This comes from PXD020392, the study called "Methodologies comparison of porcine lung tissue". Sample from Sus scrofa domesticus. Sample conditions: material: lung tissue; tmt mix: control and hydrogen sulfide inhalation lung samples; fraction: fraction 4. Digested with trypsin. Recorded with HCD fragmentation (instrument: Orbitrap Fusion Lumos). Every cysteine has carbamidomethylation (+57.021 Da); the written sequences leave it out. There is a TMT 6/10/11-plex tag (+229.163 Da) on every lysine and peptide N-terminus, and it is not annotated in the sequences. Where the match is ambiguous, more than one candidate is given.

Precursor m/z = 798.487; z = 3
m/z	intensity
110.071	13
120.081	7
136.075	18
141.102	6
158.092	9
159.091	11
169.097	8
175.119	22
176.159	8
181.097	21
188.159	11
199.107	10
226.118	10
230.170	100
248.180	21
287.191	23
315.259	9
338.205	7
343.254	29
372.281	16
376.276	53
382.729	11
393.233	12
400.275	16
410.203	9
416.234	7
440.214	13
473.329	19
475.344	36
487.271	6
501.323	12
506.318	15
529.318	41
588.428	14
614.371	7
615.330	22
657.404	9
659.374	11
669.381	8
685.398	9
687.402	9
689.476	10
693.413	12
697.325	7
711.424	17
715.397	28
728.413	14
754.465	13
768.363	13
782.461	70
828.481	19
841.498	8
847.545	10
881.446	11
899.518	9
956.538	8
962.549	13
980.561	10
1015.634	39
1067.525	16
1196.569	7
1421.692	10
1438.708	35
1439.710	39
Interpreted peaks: 376.276 y1+; 475.344 y2+; 588.428 y3+; 689.476 y4+; 847.545 y6+; 1015.634 y8+; 343.254 b1+; 711.424 b5+; 782.461 b6+; 980.561 b8+; 693.413 b5-H2O+; 962.549 b8-H2O+; 315.259 a1+; 754.465 a6+; 226.118 int PAG; 440.214 int PPSSA; 230.170 whole tag
Peptide: IPPSSAPTVLSVPAGTTIVK (very strong)
Elemental formula: C104[13C]8H191N23[15N]2O31
Share of listed intensity explained: 41%
Cleavages seen: 10 of 19
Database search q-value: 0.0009
Order not shown by the fragments: P2-S5, P7-T8, V9-V12, P13-A14, G15-T16